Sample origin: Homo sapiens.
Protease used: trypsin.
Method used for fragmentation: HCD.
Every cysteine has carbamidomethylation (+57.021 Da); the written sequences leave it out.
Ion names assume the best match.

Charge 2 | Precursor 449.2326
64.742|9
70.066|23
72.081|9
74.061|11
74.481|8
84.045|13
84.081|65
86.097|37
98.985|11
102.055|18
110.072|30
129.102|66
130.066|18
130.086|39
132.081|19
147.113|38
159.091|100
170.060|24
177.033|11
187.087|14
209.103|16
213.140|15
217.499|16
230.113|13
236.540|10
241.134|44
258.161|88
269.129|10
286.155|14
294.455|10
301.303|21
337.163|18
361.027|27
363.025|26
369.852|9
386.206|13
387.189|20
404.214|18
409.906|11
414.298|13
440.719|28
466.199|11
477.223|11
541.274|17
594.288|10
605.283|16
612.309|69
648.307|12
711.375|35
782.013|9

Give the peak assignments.
Imm-V	72.081
Imm-E-H2O	84.045
Imm-K-NH3	84.081
Imm-E	102.055
Imm-H	110.072
y1-H2O	129.102
y1-NH3	130.086
y1	147.113
Imm-W	159.091
AH internal	209.103
a2	258.161
b2	286.155
AHQ internal	337.163
y3-H2O	386.206
y3-NH3	387.189
y3	404.214
prec-NH3 2+	440.719
y4	541.274
b5-NH3	605.283
y5	612.309
y6	711.375

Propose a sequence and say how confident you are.
WVAHQEK
Assignment confidence: very strong

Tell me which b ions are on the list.
b2.

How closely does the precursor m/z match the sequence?
The mass error is +0.2 ppm, as the calculated m/z is 449.2325.

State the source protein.
Multiple epidermal growth factor-like domains protein 8 (MEGF8, Q7Z7M0), residues 772 to 778.